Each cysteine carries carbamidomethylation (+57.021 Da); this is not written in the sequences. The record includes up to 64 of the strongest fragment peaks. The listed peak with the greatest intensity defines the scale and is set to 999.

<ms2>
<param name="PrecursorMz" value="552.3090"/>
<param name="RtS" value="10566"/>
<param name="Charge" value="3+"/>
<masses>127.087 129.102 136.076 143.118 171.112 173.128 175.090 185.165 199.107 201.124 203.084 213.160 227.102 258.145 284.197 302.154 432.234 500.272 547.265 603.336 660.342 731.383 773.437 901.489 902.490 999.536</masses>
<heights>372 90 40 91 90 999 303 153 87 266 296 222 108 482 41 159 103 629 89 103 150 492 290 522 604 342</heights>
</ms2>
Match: AMVLVAAPEGIEVVEK (prob. 90%)
Chemical formula: C74H127N17O23S
Monoisotopic mass: 1653.9011 Da
Mass error: +2.4 ppm
Matched intensity: 57%
Fragment matches: y1-H2O+ 129.102, internal VA-CO 143.118, internal VA 171.112, a2+ 175.090, internal VL-CO 185.165, internal PE-CO 199.107, b2+ 203.084, internal VL 213.160, internal PE 227.102, y2-H2O+ 258.145, internal LVA 284.197, b3+ 302.154, y9++ 500.272, y5+ 603.336, y7+ 773.437, y8+ 902.490, y9+ 999.536

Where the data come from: The sample under study is from Pseudomonas putida KT2440. The sample: strain: PaW85 (KT2440 isogenic); material: whole cells; genotype: wild type; medium: M9 glucose + casamino acids; time: mid-log phase. Digestion enzyme: trypsin. Data were collected on LTQ Orbitrap XL.